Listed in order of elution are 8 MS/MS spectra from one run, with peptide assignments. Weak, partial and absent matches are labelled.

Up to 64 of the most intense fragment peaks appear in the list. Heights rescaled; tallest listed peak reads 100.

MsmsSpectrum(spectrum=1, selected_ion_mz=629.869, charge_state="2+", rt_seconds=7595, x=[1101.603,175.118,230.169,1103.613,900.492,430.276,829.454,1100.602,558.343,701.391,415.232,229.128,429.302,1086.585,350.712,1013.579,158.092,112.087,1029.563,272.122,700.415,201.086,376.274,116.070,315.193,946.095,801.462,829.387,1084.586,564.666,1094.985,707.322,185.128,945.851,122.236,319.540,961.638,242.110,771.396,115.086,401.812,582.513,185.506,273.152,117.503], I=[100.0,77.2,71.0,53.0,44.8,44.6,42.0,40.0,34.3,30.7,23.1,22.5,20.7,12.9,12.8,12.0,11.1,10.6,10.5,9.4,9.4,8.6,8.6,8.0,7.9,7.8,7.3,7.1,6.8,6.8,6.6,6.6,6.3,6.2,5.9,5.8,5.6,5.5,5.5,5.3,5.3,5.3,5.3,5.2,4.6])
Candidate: K[TMT6plex]AEAAEALAR [50%]; alternatively [TMT6plex]-KAEAAEALAR [35%]; alternatively anything else [15%]
The peaks do not settle the modification site.
Annotation (first sequence):
m/z 112.087: immonium R-NH3
m/z 158.092: y1-NH3
m/z 175.118: y1
m/z 185.128: internal AL
m/z 201.086: internal AE
m/z 229.128: y2-NH3
m/z 230.169: tag ion
m/z 272.122: internal AEA
m/z 350.712: b5(2+)
m/z 415.232: b6(2+)
m/z 429.302: b2
m/z 430.276: y4
m/z 558.343: b3
m/z 700.415: b5
m/z 701.391: y7
m/z 801.462: a6
m/z 829.454: b6
m/z 900.492: b7
m/z 1013.579: b8

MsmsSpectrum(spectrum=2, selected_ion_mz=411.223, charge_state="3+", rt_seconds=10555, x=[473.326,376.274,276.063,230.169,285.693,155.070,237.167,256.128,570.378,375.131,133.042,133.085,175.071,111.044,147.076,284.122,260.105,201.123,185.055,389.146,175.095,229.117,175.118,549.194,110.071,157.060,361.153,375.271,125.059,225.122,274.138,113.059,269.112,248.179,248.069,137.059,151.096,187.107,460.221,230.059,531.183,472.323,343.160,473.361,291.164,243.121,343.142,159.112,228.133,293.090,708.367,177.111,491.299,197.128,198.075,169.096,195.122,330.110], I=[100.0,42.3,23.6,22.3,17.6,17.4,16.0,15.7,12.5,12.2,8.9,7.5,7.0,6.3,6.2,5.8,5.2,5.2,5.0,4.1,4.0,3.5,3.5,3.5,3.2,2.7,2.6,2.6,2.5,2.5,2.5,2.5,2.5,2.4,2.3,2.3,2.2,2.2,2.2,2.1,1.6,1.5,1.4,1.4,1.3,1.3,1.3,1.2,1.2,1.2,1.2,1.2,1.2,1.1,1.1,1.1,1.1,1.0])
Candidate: SSVC[Carbamidomethyl]DIPPK[TMT6plex] [99%]
Annotation:
m/z 133.042: immonium C(cam)
m/z 147.076: a2
m/z 157.060: b2-H2O
m/z 159.112: internal SV-CO
m/z 169.096: internal SV-H2O
m/z 175.071: b2
m/z 187.107: internal SV
m/z 201.123: internal DI-CO
m/z 229.117: internal DI
m/z 230.169: tag ion
m/z 237.167: y2(2+)
m/z 248.069: internal C[Carbamidomethyl]D-CO
m/z 256.128: b3-H2O
m/z 260.105: internal VC[Carbamidomethyl]
m/z 274.138: b3
m/z 276.063: internal C[Carbamidomethyl]D
m/z 285.693: y3(2+)
m/z 375.131: internal VC[Carbamidomethyl]D
m/z 376.274: y1
m/z 389.146: internal C[Carbamidomethyl]DI
m/z 473.326: y2
m/z 531.183: b5-H2O
m/z 549.194: b5
m/z 570.378: y3

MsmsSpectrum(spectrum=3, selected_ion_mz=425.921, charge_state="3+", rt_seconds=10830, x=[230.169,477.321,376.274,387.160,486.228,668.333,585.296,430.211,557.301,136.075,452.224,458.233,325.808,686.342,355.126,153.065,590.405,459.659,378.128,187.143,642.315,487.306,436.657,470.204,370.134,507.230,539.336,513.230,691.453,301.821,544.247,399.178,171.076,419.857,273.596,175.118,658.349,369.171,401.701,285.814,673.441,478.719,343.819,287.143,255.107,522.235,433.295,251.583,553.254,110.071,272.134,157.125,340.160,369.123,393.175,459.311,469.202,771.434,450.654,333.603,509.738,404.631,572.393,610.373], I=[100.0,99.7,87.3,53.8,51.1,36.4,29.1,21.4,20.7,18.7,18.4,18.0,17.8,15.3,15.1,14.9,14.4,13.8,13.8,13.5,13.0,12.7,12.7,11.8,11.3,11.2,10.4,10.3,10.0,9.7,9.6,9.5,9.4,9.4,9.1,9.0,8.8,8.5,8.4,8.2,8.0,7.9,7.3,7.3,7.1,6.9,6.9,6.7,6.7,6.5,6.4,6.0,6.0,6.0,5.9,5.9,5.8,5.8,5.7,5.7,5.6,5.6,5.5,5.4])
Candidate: DRDVVTLTK[TMT6plex] [99%]
Annotation:
m/z 230.169: tag ion
m/z 255.107: b2-NH3
m/z 272.134: b2
m/z 370.134: b3-NH3
m/z 376.274: y1
m/z 387.160: b3
m/z 458.233: a4
m/z 459.311: y2-H2O
m/z 469.202: b4-NH3
m/z 477.321: y2
m/z 486.228: b4
m/z 557.301: a5
m/z 572.393: y3-H2O
m/z 585.296: b5
m/z 590.405: y3
m/z 658.349: a6
m/z 668.333: b6-H2O
m/z 673.441: y4-H2O
m/z 686.342: b6
m/z 691.453: y4

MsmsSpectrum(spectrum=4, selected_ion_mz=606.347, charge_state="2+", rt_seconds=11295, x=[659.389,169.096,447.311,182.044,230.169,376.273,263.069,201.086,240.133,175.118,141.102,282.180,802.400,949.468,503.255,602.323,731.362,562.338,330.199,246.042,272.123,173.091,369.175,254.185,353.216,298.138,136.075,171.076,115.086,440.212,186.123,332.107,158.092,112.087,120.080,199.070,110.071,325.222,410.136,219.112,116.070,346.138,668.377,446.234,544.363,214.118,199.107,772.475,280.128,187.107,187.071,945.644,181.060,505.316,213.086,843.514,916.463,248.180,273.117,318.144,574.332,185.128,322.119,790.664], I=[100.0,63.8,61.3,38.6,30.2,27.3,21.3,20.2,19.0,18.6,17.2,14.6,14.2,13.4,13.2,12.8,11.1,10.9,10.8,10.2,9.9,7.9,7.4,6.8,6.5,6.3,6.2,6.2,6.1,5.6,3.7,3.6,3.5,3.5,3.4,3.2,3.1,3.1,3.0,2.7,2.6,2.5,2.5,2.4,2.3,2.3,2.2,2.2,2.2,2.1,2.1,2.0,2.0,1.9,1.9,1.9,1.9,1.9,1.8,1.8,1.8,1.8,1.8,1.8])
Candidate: AEAPAIPDAK[TMT6plex] [99%]
Annotation:
m/z 173.091: a2
m/z 201.086: b2
m/z 230.169: tag ion
m/z 240.133: internal APA
m/z 272.123: b3
m/z 280.128: internal EAP-H2O
m/z 282.180: internal PAI
m/z 298.138: internal EAP
m/z 353.216: internal APAI
m/z 369.175: b4
m/z 376.273: y1
m/z 440.212: b5
m/z 447.311: y2
m/z 562.338: y3
m/z 659.389: y4
m/z 772.475: y5
m/z 843.514: y6

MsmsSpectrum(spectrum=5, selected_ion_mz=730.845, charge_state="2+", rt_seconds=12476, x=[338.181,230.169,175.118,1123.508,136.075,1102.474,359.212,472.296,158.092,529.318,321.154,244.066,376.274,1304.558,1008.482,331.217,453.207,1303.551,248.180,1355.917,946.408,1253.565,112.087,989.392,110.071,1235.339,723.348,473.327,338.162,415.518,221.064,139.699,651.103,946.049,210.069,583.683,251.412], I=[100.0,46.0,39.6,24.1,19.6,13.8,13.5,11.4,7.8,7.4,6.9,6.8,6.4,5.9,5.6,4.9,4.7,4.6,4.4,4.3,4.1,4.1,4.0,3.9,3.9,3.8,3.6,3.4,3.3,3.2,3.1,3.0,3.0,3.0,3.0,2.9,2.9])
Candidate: [TMT6plex]-ELGSNYN[Deamidated]DYR [95%]
Annotation:
m/z 112.087: immonium R-NH3
m/z 136.075: immonium Y
m/z 158.092: y1-NH3
m/z 175.118: y1
m/z 230.169: tag ion
m/z 321.154: y2-NH3
m/z 331.217: a1
m/z 338.181: y2
m/z 359.212: b1
m/z 453.207: y3
m/z 472.296: b2
m/z 529.318: b3
m/z 989.392: y8
m/z 1008.482: b7
m/z 1102.474: y9
m/z 1123.508: b8

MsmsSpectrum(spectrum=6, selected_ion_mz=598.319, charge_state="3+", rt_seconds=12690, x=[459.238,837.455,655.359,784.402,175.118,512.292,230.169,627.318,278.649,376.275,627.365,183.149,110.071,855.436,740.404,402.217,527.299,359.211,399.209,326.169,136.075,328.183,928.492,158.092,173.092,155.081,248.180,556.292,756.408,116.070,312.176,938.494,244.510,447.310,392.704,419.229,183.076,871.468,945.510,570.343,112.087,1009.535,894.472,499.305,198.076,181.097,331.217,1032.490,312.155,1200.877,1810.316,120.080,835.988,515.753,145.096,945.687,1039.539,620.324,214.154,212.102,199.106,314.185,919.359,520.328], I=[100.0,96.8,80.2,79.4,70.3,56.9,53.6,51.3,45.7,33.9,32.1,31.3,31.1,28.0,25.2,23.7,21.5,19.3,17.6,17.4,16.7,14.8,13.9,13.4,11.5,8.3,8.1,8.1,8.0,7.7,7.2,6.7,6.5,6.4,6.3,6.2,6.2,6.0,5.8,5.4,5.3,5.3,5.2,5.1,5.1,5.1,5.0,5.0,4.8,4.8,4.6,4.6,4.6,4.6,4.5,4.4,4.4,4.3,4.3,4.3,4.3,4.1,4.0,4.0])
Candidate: [TMT6plex]-GN[Deamidated]GPVEATPIDISHR [98%]
Annotation:
m/z 110.071: immonium H
m/z 112.087: immonium R-NH3
m/z 145.096: internal AT-CO
m/z 155.081: internal GP
m/z 158.092: y1-NH3
m/z 173.092: internal AT
m/z 175.118: y1
m/z 181.097: internal TP-H2O
m/z 199.106: internal TP
m/z 230.169: tag ion
m/z 312.176: y2
m/z 326.169: internal PVE
m/z 399.209: y3
m/z 402.217: b2
m/z 419.229: y7(2+)
m/z 459.238: b3
m/z 512.292: y4
m/z 556.292: b4
m/z 627.318: y5
m/z 627.365: a5
m/z 655.359: b5
m/z 740.404: y6
m/z 756.408: a6
m/z 784.402: b6
m/z 837.455: y7
m/z 855.436: b7
m/z 938.494: y8
m/z 1009.535: y9

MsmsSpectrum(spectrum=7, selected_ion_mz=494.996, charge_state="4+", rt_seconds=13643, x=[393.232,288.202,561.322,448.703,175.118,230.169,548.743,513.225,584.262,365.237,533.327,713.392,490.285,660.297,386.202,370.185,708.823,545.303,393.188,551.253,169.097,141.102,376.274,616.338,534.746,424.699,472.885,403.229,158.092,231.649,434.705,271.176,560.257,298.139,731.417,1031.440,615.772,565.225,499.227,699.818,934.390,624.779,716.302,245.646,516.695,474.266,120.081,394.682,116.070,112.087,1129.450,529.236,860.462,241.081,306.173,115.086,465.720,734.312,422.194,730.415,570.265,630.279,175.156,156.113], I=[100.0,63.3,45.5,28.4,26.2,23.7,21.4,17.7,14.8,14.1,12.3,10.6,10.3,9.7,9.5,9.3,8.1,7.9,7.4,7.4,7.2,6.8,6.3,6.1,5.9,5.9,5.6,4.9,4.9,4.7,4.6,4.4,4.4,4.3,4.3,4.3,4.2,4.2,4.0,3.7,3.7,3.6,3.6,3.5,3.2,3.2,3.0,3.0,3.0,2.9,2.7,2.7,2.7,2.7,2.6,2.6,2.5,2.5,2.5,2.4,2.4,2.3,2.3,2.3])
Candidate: not identified

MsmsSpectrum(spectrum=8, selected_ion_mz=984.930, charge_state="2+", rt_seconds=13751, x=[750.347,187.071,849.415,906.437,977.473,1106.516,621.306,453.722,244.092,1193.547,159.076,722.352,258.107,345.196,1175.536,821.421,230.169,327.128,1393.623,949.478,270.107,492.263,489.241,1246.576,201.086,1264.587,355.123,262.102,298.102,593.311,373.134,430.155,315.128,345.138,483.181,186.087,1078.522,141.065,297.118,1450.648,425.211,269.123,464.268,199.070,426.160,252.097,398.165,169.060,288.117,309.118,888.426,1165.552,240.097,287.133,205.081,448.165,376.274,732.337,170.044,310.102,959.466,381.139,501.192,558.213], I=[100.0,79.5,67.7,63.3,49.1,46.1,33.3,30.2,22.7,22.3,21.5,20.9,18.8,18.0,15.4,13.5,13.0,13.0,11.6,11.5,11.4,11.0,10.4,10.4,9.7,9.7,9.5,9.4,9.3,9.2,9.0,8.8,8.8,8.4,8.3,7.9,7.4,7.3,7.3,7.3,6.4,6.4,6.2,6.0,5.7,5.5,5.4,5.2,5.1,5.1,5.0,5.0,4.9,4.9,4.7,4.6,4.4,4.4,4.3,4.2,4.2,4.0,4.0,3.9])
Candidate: [TMT6plex]-DFEEVGAESAEGAGEGEG [99%]
Annotation:
m/z 141.065: internal SA-H2O
m/z 159.076: internal SA
m/z 186.087: internal GAG
m/z 187.071: y2-H2O
m/z 201.086: internal AE
m/z 205.081: y2
m/z 230.169: tag ion
m/z 240.097: internal GAE-H2O
m/z 244.092: y3-H2O
m/z 258.107: internal GAE
m/z 262.102: y3
m/z 270.107: internal AES-H2O
m/z 288.117: internal AES
m/z 315.128: internal EGAG
m/z 345.138: internal GAES
m/z 345.196: b1
m/z 373.134: y4-H2O
m/z 430.155: y5-H2O
m/z 448.165: y5
m/z 464.268: a2
m/z 492.263: b2
m/z 501.192: y6-H2O
m/z 558.213: y7-H2O
m/z 593.311: a3
m/z 621.306: b3
m/z 722.352: a4
m/z 732.337: b4-H2O
m/z 750.347: b4
m/z 821.421: a5
m/z 849.415: b5
m/z 888.426: b6-H2O
m/z 906.437: b6
m/z 949.478: a7
m/z 959.466: b7-H2O
m/z 977.473: b7
m/z 1078.522: a8
m/z 1106.516: b8
m/z 1165.552: a9
m/z 1175.536: b9-H2O
m/z 1193.547: b9
m/z 1246.576: b10-H2O
m/z 1264.587: b10
m/z 1393.623: b11
m/z 1450.648: b12

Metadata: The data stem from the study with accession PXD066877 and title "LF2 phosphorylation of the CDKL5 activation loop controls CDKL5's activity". Species: Chlamydomonas reinhardtii. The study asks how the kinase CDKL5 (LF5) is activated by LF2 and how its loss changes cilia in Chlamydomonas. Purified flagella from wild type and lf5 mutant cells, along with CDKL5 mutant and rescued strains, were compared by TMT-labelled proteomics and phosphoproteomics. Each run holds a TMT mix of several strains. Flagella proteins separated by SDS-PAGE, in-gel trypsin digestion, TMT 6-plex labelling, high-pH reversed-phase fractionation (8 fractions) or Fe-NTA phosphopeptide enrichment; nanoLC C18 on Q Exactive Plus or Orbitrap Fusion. Experimental condition: method: TMT 6-plex, Q Exactive Plus. The sample was digested using trypsin. Method used for fragmentation: HCD.